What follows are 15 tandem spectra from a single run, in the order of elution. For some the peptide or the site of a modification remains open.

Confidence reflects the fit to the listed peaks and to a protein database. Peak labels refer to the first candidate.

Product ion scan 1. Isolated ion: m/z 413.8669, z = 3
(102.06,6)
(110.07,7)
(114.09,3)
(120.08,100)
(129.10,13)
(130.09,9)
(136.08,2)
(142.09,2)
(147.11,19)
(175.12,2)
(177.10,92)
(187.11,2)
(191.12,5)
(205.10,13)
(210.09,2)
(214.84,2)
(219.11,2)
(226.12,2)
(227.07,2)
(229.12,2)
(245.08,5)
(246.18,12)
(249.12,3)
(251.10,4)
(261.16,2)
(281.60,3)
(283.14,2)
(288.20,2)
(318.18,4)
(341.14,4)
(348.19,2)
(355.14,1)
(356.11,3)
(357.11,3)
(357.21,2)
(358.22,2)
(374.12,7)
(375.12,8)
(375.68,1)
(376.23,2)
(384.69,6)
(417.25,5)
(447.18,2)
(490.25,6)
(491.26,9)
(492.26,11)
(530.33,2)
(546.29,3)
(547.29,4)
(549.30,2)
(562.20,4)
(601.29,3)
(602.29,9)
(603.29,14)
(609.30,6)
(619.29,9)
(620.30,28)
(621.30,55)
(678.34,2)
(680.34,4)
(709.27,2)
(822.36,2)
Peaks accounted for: 120.08 immonium F, 147.11 y(1), 129.10 y(1)-H2O, 130.09 y(1)-NH3, 110.07 immonium H, 417.25 y(4), 318.18 y(3), 562.20 b(5), 281.60 b(5)++, 261.16 y(2), 709.27 b(6), 822.36 b(7), 530.33 y(5), 355.14 b(6)++
Best match: DHGHDFLVGNK as its M+1 isotope
Match probability: 75%
Observed mass: 1238.579 Da (M+1 peak)

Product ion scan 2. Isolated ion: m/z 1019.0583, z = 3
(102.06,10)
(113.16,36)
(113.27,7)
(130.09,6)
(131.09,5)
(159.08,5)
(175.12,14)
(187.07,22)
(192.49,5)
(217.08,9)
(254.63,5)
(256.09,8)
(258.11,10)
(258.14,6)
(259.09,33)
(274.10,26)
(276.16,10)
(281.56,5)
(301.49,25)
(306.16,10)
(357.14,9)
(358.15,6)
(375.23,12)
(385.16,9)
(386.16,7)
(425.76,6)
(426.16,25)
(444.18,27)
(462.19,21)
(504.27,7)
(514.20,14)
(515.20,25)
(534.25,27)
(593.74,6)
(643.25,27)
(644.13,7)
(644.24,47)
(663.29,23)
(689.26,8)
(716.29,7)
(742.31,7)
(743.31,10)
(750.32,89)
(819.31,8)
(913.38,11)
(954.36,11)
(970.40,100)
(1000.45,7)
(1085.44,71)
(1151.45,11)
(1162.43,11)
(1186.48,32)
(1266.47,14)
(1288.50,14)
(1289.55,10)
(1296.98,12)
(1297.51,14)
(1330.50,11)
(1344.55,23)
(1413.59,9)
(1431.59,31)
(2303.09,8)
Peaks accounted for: 970.40 y(8), 750.32 y(6), 1085.44 y(9), 259.09 int. EE, 1186.48 y(10), 1431.59 y(13), 444.18 b(5)-H2O, 534.25 y(4), 274.10 b(3), 663.29 y(5), 1344.55 y(12), 187.07 b(2), 462.19 b(5), 175.12 y(1), 1288.50 y(23)-NH3++, 913.38 y(7), 102.06 immonium E, 306.16 y(2), 258.11 int. EQ, 1413.59 y(13)-H2O, 357.14 b(4)-H2O, 217.08 int. ES, 256.09 b(3)-H2O, 716.29 y(13)++, 593.74 y(10)++, 159.08 a(2)
Best match: GESTSPMDEESSEEQSGTTN[Deamidated]GYSENNMR as its M+1 isotope
Match probability: 90%
Modifications: deamidation on N20
Calculated mass: 3053.1622 Da
Observed mass: 3054.153 Da (M+1 peak)

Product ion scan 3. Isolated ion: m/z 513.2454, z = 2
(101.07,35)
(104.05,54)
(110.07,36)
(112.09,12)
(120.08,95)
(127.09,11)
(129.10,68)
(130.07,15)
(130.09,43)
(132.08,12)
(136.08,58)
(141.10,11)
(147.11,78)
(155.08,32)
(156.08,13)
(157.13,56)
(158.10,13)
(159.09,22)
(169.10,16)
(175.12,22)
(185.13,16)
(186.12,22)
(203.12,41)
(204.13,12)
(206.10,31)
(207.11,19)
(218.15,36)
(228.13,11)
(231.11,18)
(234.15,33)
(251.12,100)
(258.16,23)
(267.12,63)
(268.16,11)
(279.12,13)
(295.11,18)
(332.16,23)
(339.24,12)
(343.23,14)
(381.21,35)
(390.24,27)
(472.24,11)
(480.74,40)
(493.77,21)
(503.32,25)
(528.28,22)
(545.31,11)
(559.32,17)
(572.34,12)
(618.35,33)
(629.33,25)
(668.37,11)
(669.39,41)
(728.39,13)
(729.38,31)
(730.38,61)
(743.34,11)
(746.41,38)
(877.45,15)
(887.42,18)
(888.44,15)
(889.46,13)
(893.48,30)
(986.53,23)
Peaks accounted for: 120.08 immonium F, 147.11 y(1), 129.10 y(1)-H2O, 267.12 a(2), 730.38 y(6), 136.08 immonium Y, 104.05 immonium M, 130.09 y(1)-NH3, 480.74 precursor-CH4SO++, 218.15 y(2), 381.21 y(3), 629.33 y(5), 332.16 b(3)-CH4SO, 528.28 y(4), 295.11 b(2), 231.11 b(2)-CH4SO, 877.45 y(7), 743.34 b(6)-CH4SO
Best match: M[Oxidation]FTTFYAK as its M+1 isotope
Match probability: 99%
Modifications: oxidation on M1
Calculated mass: 1023.4736 Da
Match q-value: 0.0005
Observed mass: 1024.476 Da (M+1 peak)

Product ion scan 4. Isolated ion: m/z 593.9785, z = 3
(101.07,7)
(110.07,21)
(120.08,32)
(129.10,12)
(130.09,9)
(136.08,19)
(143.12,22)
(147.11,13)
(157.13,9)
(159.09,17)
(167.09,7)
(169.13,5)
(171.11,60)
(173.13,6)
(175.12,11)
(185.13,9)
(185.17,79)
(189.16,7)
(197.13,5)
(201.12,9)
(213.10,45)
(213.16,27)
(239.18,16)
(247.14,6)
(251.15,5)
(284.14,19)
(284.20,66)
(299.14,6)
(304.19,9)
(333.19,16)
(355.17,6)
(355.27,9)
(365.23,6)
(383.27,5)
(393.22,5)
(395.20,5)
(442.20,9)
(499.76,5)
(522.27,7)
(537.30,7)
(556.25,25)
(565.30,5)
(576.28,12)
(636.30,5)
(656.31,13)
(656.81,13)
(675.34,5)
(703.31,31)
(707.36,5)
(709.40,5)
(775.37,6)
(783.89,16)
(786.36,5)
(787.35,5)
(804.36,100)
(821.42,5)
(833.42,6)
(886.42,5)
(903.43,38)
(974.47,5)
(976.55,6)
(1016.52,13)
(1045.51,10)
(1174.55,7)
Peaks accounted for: 185.17 a(2), 284.20 b(3), 213.16 b(2), 110.07 immonium H, 159.09 immonium W, 333.19 y(2), 783.89 y(14)++, 656.81 y(11)++ isotope, 147.11 y(1), 656.31 y(11)++, 129.10 y(1)-H2O, 576.28 y(4), 1045.51 y(9), 130.09 y(1)-NH3, 101.07 immonium Q, 1174.55 y(10), 775.37 y(14)-NH3++, 833.42 y(15)++, 974.47 y(8), 393.22 int. AALH, 675.34 y(5), 395.20 y(6)++
Best match: LVAALHEANANVDQWK as its M+1 isotope
Match probability: 95%
Modifications: none
Calculated mass: 1777.9111 Da
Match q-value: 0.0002
Observed mass: 1778.914 Da (M+1 peak)

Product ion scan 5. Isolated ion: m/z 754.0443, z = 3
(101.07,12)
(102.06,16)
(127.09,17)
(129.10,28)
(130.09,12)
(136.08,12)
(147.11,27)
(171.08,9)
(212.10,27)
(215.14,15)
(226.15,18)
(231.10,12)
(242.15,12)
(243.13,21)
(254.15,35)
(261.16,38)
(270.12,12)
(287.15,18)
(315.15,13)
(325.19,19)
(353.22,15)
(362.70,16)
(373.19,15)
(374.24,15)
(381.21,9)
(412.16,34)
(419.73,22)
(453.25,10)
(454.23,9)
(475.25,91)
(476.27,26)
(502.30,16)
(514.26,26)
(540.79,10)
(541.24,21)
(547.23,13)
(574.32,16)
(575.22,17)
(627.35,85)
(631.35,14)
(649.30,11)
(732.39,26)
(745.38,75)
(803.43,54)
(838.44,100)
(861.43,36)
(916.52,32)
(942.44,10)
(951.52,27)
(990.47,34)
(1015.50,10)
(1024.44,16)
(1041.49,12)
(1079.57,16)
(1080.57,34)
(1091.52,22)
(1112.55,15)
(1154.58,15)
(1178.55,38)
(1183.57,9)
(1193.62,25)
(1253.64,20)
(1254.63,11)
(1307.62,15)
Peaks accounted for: 838.44 b(7), 627.35 b(5), 261.16 y(2), 1178.55 y(10), 861.43 y(7), 1080.57 b(9), 990.47 y(8), 129.10 y(1)-H2O, 147.11 y(1), 951.52 b(8), 212.10 int. PN, 732.39 y(6), 476.27 b(8)++, 514.26 b(4), 1091.52 y(9), 419.73 b(7)++, 243.13 int. LE, 325.19 int. LPN, 127.09 b(2)-NH3++, 362.70 b(6)++, 102.06 immonium E, 502.30 y(4), 215.14 int. LE-CO, 374.24 y(3), 631.35 y(5), 242.15 int. QI, 101.07 immonium Q, 231.10 int. TE, 130.09 y(1)-NH3, 540.79 b(9)++, 454.23 int. PNLE
Best match: IREDLPNLESTEETEQINK as its M+2 isotope
Match probability: 99%
Modifications: none
Calculated mass: 2257.1074 Da
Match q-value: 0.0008
Observed mass: 2259.111 Da (M+2 peak)

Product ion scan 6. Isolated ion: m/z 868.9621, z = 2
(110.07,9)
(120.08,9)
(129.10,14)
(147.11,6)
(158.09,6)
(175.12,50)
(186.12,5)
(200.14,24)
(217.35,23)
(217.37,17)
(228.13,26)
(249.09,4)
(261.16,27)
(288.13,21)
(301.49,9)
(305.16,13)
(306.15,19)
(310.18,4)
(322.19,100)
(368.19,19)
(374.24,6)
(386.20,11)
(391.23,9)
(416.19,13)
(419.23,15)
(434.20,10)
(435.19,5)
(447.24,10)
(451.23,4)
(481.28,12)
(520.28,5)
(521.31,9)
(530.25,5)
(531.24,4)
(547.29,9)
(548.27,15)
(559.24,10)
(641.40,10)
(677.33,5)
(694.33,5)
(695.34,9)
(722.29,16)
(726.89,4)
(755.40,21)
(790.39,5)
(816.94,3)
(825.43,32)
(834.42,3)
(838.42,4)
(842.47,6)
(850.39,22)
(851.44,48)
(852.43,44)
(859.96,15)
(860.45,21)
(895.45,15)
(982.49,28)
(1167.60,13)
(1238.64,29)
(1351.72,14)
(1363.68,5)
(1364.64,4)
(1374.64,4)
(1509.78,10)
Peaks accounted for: 1238.64 y(11), 982.49 y(9), 261.16 y(2), 228.13 b(2), 200.14 a(2), 860.45 precursor-NH3++, 755.40 y(14)++, 368.19 b(4)-H2O, 859.96 precursor-H2O++, 895.45 y(8), 1351.72 y(12), 129.10 y(1)-H2O, 1167.60 y(10), 481.28 b(5)-H2O, 386.20 b(4), 1509.78 y(14), 120.08 immonium F, 521.31 y(4), 147.11 y(1), 842.47 b(8), 374.24 y(3), 1363.68 b(13), 726.89 y(13)++, 838.42 y(7)
Best match: NLGTIAK[Carbamidomethyl]SGTSEFLNK
Match probability: 90%
Modifications: carbamidomethylation on K7
Calculated mass: 1735.9105 Da
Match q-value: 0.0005
Observed mass: 1735.910 Da

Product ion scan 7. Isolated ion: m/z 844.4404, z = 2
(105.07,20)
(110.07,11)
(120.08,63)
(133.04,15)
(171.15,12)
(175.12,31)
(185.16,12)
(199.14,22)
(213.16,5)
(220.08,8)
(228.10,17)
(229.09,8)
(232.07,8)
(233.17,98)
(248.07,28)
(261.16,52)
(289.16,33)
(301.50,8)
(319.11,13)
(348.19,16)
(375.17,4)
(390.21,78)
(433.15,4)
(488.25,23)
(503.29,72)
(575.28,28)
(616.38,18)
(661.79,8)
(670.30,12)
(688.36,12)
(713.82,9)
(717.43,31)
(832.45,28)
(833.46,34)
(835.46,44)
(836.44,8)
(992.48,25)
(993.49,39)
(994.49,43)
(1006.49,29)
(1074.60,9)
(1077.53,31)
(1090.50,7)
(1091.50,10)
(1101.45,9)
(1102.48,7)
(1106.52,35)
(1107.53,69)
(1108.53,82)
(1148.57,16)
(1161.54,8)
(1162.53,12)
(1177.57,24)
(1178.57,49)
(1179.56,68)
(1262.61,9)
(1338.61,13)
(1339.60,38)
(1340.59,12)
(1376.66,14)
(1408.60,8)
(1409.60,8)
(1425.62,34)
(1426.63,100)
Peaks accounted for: 120.08 immonium F, 1077.53 y(10), 175.12 y(1), 1006.49 y(9), 575.28 y(5), 488.25 y(4), 199.14 b(2), 1148.57 y(11), 1376.66 y(13), 688.36 y(6), 171.15 a(2), 1262.61 y(12)
Best match: VVINNAAGNFISPSER
Match probability: 99%
Modifications: none
Calculated mass: 1686.8689 Da
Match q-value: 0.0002
Observed mass: 1686.866 Da

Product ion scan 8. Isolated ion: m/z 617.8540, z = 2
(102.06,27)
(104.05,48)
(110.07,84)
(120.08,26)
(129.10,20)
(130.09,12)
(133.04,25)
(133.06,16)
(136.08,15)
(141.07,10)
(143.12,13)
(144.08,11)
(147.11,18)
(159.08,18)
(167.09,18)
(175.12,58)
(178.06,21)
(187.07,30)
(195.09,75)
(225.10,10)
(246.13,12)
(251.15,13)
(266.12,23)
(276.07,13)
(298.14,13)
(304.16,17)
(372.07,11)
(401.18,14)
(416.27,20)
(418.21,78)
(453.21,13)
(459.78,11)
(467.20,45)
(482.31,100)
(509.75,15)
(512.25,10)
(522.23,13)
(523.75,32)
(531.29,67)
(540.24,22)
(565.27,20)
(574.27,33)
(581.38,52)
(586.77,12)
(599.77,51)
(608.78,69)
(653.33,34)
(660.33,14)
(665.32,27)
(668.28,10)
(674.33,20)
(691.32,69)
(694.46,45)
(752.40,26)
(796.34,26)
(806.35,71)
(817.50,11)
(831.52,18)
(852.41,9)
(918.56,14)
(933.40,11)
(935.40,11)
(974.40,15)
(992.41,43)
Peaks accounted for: 482.31 y(4), 110.07 immonium H, 175.12 y(1), 581.38 y(5), 694.46 y(6), 653.33 b(6), 752.40 b(7), 540.24 b(5), 416.27 y(7)++, 831.52 y(7), 918.56 y(8), 298.14 b(3)-H2O, 522.23 b(5)-H2O, 459.78 y(8)++, 512.25 a(5)
Best match: DSLSHLVPPLR as its M+1 isotope
Match probability: 99%
Modifications: none
Calculated mass: 1232.6877 Da
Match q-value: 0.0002
Observed mass: 1233.693 Da (M+1 peak)

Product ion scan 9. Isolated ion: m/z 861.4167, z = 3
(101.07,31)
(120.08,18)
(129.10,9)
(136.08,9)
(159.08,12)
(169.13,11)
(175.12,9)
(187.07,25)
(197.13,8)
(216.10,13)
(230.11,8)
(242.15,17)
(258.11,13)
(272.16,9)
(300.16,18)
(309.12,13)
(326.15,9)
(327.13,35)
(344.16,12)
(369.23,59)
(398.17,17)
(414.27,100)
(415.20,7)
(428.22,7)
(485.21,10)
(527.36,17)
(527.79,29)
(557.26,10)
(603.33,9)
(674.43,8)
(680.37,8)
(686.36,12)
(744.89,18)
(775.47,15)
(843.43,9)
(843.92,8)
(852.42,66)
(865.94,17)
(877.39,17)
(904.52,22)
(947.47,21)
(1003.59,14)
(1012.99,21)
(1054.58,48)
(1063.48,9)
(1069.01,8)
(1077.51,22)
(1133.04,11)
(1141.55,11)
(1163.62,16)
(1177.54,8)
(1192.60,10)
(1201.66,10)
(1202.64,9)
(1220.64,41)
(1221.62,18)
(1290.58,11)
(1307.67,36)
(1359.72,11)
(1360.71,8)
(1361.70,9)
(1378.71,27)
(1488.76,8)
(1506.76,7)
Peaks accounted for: 369.23 y(3), 1054.58 y(9), 101.07 immonium Q, 527.79 y(9)++, 187.07 b(2), 1077.51 y(18)++, 947.47 y(16)++, 1012.99 y(17)++, 120.08 immonium F, 300.16 b(3), 744.89 y(13)++, 865.94 y(15)++, 686.36 int. PGQQFK, 159.08 a(2), 1141.55 y(19)++, 1359.72 y(12), 1133.04 y(19)-NH3++, 1201.66 y(10), 557.26 b(5), 272.16 a(3), 136.08 immonium Y, 175.12 y(1), 1069.01 y(18)-NH3++, 1488.76 y(13), 680.37 y(12)++, 428.22 b(4)
Best match: DALQEMYNQEGTFPGQQFKPPR as its M+1 isotope
Match probability: 90%
Modifications: none
Calculated mass: 2580.2067 Da
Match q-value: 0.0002
Observed mass: 2581.228 Da (M+1 peak)

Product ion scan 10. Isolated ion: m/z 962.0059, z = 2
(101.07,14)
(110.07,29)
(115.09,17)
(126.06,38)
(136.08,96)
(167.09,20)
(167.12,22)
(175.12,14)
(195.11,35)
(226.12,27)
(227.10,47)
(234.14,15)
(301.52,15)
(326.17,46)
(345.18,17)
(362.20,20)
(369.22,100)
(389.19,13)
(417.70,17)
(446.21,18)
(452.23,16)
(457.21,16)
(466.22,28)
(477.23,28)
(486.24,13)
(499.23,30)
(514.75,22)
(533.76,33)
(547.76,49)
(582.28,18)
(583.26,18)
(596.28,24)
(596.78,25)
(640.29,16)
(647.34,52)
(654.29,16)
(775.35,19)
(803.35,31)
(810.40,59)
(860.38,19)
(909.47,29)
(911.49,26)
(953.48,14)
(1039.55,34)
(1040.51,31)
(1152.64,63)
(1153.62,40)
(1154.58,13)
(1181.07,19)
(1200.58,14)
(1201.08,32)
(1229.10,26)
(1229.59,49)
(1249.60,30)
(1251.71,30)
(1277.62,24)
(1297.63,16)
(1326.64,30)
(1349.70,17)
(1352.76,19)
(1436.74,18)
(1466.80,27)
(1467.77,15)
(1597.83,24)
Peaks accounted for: 369.22 y(3), 1152.64 y(10), 227.10 b(2), 326.17 b(3), 1039.55 y(9), 1251.71 y(11), 1466.80 y(13), 911.49 y(8), 1597.83 y(14), 1352.76 y(12), 446.21 int. VMNT, 654.29 b(6)-H2O, 457.21 b(4), 953.48 precursor-NH3++, 101.07 immonium Q, 175.12 y(1)
Best match: PEVMNTVLQNSDLLPPR
Match probability: 99%
Modifications: none
Calculated mass: 1921.9931 Da
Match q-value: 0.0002
Observed mass: 1921.997 Da

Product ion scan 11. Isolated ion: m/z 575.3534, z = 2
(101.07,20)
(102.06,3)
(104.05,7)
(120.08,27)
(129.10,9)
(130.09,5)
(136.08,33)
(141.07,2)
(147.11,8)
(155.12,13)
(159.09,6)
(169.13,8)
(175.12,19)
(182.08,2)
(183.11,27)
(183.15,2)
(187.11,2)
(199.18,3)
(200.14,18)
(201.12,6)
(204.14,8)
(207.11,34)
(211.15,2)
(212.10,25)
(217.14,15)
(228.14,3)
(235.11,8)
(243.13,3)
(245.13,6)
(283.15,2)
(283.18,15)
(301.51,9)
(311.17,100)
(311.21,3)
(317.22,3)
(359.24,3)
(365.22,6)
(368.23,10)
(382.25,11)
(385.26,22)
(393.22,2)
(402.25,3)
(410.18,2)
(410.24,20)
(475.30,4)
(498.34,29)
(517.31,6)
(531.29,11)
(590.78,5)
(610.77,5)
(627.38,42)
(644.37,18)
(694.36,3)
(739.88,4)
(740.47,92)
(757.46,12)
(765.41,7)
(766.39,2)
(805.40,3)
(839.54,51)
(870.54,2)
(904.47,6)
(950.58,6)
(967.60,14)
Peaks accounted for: 311.17 b(3), 740.47 y(6), 839.54 y(7), 627.38 y(5), 498.34 y(4), 183.11 b(2), 385.26 y(3), 410.24 b(4), 101.07 immonium Q, 175.12 y(1), 200.14 int. QV-CO, 283.18 a(3), 967.60 y(8), 155.12 a(2), 382.25 a(4), 368.23 y(3)-NH3, 475.30 y(8)-H2O++, 228.14 int. QV, 102.06 immonium E, 243.13 int. LE, 211.15 int. LP, 183.15 int. LP-CO, 393.22 b(4)-NH3
Best match: [Delta:H(2)C(2)]-VGQVLELPLR
Match probability: 85%
Modifications: an acetaldehyde adduct on the N-terminus
Calculated mass: 1148.6917 Da
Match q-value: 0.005
Observed mass: 1148.692 Da

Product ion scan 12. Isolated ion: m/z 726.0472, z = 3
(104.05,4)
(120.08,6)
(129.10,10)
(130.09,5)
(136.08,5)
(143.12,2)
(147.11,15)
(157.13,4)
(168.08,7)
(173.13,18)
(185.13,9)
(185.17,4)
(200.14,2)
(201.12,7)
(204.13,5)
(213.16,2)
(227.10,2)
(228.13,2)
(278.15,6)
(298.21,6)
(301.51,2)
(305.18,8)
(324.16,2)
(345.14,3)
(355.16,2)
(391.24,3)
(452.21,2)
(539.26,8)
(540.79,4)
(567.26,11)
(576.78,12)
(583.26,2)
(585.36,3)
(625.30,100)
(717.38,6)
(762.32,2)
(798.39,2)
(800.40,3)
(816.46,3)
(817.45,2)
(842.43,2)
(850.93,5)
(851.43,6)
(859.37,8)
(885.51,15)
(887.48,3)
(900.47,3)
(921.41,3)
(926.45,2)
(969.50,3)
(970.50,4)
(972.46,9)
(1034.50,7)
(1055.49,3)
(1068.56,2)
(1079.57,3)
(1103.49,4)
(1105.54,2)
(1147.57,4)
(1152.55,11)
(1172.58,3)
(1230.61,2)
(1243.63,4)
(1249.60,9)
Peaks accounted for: 147.11 y(1), 129.10 y(1)-H2O, 1034.50 y(10), 717.38 y(7), 130.09 y(1)-NH3, 104.05 immonium M, 970.50 b(9) isotope, 969.50 b(9), 887.48 y(9), 816.46 y(8), 1105.54 y(11), 1068.56 b(10)
Best match: KVEEQVQGAVAM[Oxidation]AVADLAAEK as its M+3 isotope
Match probability: 75%
Observed mass: 2175.120 Da (M+3 peak)

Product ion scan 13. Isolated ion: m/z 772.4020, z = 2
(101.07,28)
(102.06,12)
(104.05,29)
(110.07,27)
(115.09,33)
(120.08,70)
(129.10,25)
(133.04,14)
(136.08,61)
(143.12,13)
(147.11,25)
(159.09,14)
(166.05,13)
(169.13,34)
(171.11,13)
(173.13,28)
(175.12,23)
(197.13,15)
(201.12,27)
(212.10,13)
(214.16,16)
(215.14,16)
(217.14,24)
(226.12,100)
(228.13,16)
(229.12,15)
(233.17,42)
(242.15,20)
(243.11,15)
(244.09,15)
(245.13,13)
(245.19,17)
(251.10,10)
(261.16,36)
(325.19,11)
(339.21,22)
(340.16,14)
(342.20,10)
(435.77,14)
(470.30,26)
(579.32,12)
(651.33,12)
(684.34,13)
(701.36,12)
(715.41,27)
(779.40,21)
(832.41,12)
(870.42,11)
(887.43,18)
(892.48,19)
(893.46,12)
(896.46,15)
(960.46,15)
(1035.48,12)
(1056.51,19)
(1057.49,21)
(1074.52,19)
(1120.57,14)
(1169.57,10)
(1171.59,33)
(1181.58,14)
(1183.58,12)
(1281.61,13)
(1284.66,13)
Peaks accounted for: 104.05 immonium M, 101.07 a(1), 470.30 y(4), 339.21 int. PQI, 1057.49 b(9)-NH3, 242.15 b(2), 1074.52 b(9), 1056.51 b(9)-H2O, 245.19 y(2), 214.16 a(2), 960.46 b(8), 340.16 int. QNP, 1284.66 y(11)-H2O, 1281.61 b(11)-H2O, 684.34 b(6)-NH3, 701.36 b(6), 832.41 b(7), 325.19 b(3)-H2O
Best match: QLTVQMMQNPQIL
Match probability: 99%
Modifications: none
Calculated mass: 1542.7898 Da
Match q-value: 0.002
Observed mass: 1542.789 Da

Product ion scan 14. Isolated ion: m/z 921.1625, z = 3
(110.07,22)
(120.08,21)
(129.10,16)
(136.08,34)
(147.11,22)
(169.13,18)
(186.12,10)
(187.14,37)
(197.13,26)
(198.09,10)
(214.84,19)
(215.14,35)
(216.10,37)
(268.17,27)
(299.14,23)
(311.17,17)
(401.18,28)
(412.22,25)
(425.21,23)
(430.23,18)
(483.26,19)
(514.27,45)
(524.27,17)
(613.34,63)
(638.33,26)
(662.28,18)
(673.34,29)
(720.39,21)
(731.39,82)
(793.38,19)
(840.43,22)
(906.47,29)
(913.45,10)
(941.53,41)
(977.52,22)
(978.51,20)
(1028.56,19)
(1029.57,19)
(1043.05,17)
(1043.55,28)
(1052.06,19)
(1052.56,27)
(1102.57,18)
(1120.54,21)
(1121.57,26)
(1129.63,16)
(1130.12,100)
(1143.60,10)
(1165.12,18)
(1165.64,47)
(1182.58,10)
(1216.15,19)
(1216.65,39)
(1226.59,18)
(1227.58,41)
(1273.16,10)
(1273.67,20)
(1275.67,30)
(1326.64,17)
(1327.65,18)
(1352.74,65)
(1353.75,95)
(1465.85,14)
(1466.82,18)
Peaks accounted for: 1130.12 y(21)++, 1353.75 y(13), 731.39 y(7), 1165.64 y(22)++, 941.53 y(9), 1216.65 y(23)++ isotope, 187.14 a(2), 216.10 int. TN, 215.14 b(2), 1043.55 y(19)-NH3++, 268.17 int. LPG, 1052.56 y(19)++ isotope, 1121.57 y(21)-NH3++, 638.33 b(12)-H2O++, 197.13 b(2)-H2O, 412.22 b(4)-H2O, 110.07 immonium H, 147.11 y(1), 1273.67 y(24)++ isotope, 1029.57 y(10) isotope, 1052.06 y(19)++, 1028.56 y(10), 483.26 b(5)-H2O, 1216.15 y(23)++, 430.23 b(4), 1466.82 y(14), 311.17 b(3)-H2O, 1043.05 y(19)-H2O++, 129.10 y(1)-H2O, 1143.60 y(11), 198.09 int. TN-H2O, 1273.16 y(24)++
Best match: LTNTAGVQEELHLPLN[Deamidated]SPLPGSELTK as its M+2 isotope
Match probability: 90%
Modifications: deamidation on N16
Calculated mass: 2758.4389 Da
Observed mass: 2760.466 Da (M+2 peak)

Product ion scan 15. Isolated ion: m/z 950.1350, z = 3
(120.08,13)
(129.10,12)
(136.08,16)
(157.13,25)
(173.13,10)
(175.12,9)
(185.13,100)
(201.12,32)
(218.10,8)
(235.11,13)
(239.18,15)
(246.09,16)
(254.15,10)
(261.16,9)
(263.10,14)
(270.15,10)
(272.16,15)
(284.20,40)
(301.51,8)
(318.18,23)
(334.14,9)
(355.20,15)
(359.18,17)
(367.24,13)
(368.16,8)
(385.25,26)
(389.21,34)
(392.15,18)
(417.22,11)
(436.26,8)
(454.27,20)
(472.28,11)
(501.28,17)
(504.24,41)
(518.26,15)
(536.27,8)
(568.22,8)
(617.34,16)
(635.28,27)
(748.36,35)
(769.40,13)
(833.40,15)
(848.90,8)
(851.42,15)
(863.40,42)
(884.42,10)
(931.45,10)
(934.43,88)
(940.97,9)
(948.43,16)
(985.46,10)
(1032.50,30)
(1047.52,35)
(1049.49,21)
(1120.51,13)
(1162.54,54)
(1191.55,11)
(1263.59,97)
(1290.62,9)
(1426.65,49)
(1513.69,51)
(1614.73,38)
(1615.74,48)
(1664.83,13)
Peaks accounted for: 1049.49 y(9), 501.28 y(4), 359.18 b(3), 246.09 b(2), 948.43 y(8), 833.40 y(7), 769.40 y(7)-CH4SO, 1120.51 y(10), 1191.55 y(11), 175.12 y(1), 1290.62 y(12), 218.10 a(2)
Best match: NMITGTAPLDGC[Carbamidomethyl]ILVVAATDGQM[Oxidation]PQTR as its M+2 isotope
Match probability: 90%
Modifications: carbamidomethylation on C12 and oxidation on M23
Calculated mass: 2845.3772 Da
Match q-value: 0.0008
Observed mass: 2847.383 Da (M+2 peak)

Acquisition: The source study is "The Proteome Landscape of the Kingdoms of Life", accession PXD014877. The sample: organism: Gallus gallus; fraction: high-pH fraction 7. The protein sample was treated with trypsin for digestion. Instrument used: Q Exactive. Fragmentation used: HCD.